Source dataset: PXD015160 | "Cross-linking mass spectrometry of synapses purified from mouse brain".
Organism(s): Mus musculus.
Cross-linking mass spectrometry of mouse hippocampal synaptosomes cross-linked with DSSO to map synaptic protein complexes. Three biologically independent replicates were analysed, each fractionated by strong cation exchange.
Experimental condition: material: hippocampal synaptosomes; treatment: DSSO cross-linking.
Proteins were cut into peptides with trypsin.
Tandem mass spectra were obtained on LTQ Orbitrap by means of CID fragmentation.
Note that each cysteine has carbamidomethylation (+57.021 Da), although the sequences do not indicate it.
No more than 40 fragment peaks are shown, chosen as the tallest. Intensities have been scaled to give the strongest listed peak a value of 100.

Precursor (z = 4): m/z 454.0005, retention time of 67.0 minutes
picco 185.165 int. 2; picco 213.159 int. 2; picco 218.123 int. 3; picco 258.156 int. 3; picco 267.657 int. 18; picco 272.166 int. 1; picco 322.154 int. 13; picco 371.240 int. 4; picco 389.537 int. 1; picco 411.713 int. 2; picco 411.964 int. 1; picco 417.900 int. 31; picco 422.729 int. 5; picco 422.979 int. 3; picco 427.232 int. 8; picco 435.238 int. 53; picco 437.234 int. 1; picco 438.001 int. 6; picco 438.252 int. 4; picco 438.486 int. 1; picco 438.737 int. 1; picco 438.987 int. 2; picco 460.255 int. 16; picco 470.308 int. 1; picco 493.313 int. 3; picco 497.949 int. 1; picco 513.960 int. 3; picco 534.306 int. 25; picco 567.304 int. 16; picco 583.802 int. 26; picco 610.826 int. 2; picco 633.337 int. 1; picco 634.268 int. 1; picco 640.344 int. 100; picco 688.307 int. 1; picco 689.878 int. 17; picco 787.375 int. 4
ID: ICREEVKPPGIVIM[Oxidation]R
Chance of being right: 99%
Modifications: oxidation on M14
Theoretical neutral mass: 1811.9750 Da
Matched intensity: 85%
Taxon: Mus musculus
Residues the ladder does not order: R3-E5, K7-G10, M14-R15
Fragment annotation:
- IV-CO internal, 185.165
- IV internal, 213.159
- y3++, 218.123
- y2-CH4SO, 258.156
- y4++, 267.657
- y2, 322.154
- y3-CH4SO, 371.240
- b10+++, 389.537
- b11+++, 427.232
- y3, 435.238
- precursor-CH4SO++++, 438.001
- precursor-CH4SO++++ M+1, 438.252
- b12+++, 460.255
- y4-CH4SO, 470.308
- b13+++, 497.949
- y13+++, 513.960
- y4, 534.306
- y14+++, 567.304
- b10++, 583.802
- b11++, 640.344
- b5, 688.307
- b12++, 689.878
- b6, 787.375